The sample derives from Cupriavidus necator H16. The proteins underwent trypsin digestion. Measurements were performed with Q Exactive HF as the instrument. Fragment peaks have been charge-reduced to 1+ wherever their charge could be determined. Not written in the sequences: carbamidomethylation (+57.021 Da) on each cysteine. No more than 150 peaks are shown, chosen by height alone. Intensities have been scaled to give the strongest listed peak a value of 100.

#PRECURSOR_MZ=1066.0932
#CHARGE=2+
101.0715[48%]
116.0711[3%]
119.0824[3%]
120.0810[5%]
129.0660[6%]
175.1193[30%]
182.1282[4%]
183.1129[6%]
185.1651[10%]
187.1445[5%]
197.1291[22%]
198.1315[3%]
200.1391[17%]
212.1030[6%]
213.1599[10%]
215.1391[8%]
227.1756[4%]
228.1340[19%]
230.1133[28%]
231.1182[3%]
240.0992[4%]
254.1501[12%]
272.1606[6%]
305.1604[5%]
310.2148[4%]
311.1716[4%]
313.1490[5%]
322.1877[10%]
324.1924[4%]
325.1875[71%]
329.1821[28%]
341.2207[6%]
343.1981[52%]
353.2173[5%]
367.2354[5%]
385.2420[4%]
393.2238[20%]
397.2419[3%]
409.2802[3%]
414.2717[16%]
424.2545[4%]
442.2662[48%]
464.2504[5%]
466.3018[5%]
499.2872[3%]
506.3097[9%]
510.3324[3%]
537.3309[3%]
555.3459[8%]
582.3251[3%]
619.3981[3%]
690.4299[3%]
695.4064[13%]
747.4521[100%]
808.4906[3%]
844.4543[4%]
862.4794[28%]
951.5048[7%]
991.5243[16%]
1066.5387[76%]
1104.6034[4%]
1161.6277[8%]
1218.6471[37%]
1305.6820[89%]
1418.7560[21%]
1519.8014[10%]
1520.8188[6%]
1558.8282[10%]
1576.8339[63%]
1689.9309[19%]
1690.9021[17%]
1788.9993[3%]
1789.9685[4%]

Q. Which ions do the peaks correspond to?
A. 101.0715 = imm. Q, 120.0810 = imm. F, 129.0660 = internal GA, 175.1193 = y1, 185.1651 = internal VL-CO, 187.1445 = a2, 197.1291 = b2-H2O, 198.1315 = b2-H2O 13C, 200.1391 = internal QV-CO, 212.1030 = internal TQ-H2O, 213.1599 = internal VL, 215.1391 = b2, 227.1756 = internal LL, 228.1340 = internal QV, 230.1133 = internal TQ, 231.1182 = internal TQ 13C, 254.1501 = internal LGT-H2O, 272.1606 = internal LGT, 305.1604 = y2-NH3, 311.1716 = internal TQV-H2O, 322.1877 = y2, 325.1875 = b3-H2O, 329.1821 = internal TQV, 341.2207 = internal QVL, 343.1981 = b3, 385.2420 = internal LGTI, 393.2238 = y3, 414.2717 = a4, 424.2545 = b4-H2O, 442.2662 = b4, 506.3097 = y4, 555.3459 = b5, 619.3981 = y5, 690.4299 = y6, 695.4064 = b7-H2O, 747.4521 = y7, 808.4906 = b8-H2O, 862.4794 = y8, 991.5243 = y9, 1104.6034 = y10, 1161.6277 = y11, 1218.6471 = y12, 1305.6820 = y13, 1418.7560 = y14, 1519.8014 = y15, 1558.8282 = y16-H2O, 1576.8339 = y16, 1689.9309 = y17, 1788.9993 = y18

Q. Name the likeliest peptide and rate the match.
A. ITQVLGTISGGLEN(deam)GALLAFR (prob. 0.99)

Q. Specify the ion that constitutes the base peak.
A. m/z 747.4521 represents y7, namely the last 7 residues (GALLAFR), charge 1+.

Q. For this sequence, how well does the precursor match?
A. Expected m/z 1066.0915; deviation +1.6 ppm.

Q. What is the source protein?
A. OmpA family protein (E6A55_05010, A0AAE5ZCC5), residues 256 to 276; it is shared, with other genes numbering 1.

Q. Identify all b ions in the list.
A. b2, b3, b4 and b5.